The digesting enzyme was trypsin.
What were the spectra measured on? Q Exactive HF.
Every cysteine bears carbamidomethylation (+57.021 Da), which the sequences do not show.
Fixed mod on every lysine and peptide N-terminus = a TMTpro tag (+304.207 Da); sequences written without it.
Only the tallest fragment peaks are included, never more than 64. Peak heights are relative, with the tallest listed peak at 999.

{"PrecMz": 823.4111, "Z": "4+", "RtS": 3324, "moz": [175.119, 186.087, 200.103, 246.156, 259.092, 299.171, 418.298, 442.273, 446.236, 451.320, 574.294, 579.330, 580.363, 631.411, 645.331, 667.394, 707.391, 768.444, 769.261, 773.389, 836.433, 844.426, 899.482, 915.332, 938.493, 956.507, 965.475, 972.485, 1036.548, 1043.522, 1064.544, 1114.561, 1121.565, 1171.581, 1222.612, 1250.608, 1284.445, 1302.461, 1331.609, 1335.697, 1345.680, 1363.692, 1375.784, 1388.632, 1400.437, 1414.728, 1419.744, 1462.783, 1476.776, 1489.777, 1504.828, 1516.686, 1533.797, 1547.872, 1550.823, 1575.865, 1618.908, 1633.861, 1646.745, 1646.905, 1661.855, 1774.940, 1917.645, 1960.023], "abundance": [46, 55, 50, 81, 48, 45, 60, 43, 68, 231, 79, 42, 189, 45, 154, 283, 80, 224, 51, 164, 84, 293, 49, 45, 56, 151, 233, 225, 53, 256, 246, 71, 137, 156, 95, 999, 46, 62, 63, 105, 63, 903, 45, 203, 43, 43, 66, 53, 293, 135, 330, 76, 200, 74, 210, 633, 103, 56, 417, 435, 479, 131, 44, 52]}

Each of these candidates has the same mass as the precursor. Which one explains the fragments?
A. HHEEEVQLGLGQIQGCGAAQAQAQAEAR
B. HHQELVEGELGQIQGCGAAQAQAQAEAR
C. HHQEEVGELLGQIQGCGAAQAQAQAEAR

Candidate C: HHQEEVGELLGQIQGCGAAQAQAQAEAR. The matched b and y ions number 22 for A, 24 for B and 28 for C.

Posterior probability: 0.99
Peak labels:
ion	m/z
b8	1250.61
b9	1363.69
b12	1661.86
y8	844.43
b10	1476.78
y10	1043.52
b6	1064.54
b5	965.48
y9	972.49
y14	1388.63
b11	1533.80
y7	773.39
y12	1171.58
y6	645.33
b7	1121.57
b13	1774.94
a9	1335.70
a8	1222.61
b4	836.43
y2	246.16
b3	707.39
y5	574.29
y15	1516.69
y11	1114.56
y4	446.24
b9-18	1345.68
y13	1331.61
a12	1633.86
int(GQ)	186.09
a6	1036.55
b15	1960.02
int(AQ)	200.10
int(EE)	259.09
y1	175.12
int(LGQ)	299.17
b1	442.27
b2	579.33